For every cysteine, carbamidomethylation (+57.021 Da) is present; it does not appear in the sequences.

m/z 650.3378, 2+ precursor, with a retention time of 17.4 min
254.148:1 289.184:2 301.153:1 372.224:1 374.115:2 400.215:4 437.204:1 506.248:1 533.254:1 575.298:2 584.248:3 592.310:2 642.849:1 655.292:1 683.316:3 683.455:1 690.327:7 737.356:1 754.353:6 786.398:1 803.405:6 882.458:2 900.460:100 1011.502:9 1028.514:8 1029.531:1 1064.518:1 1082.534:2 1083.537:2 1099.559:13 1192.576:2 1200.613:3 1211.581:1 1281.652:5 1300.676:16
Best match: VTAQPLDEEVAK
Assignment confidence: high
PTMs: none | Theoretical neutral mass: 1298.6718 Da | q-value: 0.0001 | Source protein: Elongation factor 2 (PDIGIT_LOCUS278, A0A9W4XJB9) | Observed mass: 1298.661 Da | Peptide ends: one end was not made by the enzyme | Order not shown by the fragments: E8-V10, A11-K12
Peaks accounted for: b3-H2O at 254.148, a4 at 372.224, internal DEE at 374.115, b4 at 400.215, y9-NH3++ at 506.248, y5 at 575.298, internal PLDEE at 584.248, internal PLDEEV at 683.316, y6 at 690.327, y7-NH3 at 786.398, y7 at 803.405, y8-H2O at 882.458, y8 at 900.460, y9-NH3 at 1011.502, y9 at 1028.514, b10-H2O at 1064.518, b10 at 1082.534, y10 at 1099.559, y11 at 1200.613

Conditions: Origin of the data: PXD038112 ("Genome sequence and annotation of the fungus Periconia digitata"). Species of origin: Periconia digitata. The sample: strain: Y3 (CNCM I-4278); material: mycelium. Digestion of the proteins employed trypsin. Tandem mass spectra were obtained on timsTOF Pro.